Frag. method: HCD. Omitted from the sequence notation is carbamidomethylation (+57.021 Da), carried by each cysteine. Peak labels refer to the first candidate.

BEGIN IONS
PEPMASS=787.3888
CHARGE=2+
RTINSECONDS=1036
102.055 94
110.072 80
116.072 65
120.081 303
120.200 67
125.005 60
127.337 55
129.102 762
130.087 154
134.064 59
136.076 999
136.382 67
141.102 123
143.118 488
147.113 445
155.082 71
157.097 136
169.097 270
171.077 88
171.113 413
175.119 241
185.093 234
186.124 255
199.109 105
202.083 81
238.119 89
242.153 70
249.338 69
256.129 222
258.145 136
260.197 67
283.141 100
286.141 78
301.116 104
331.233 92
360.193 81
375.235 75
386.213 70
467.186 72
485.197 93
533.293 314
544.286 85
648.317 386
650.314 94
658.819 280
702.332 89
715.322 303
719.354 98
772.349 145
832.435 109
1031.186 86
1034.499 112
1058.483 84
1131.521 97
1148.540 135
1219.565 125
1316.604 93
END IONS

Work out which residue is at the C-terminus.
That is lysine (K).

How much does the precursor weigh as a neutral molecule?
A neutral mass of 1572.763 Da follows from (m/z − 1.00728) × 2.

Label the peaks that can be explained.
147.113 y1 +K
260.197 y2 +L
331.233 y3 +A
533.293 y5 +SD
648.317 y6 +N[Deamidated]
719.354 y7 +A
832.435 y8 +L
1034.499 y10 +SD
1148.540 y11 +N
1219.565 y12 +A
658.819 y13++ +P
702.332 y14++ +S
171.113 b2 +AV
258.145 b3 +S
129.102 y1-H2O
130.087 y1-NH3
1131.521 y11-NH3
650.314 y13-NH3++
143.118 a2
238.119 int(SPA-H2O)
256.129 int(SPA)
283.141 int(PAN)
485.197 int(PANSD)

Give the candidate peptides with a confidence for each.
AVSPANSDLAN[Deamidated]SDALK (high, 99%)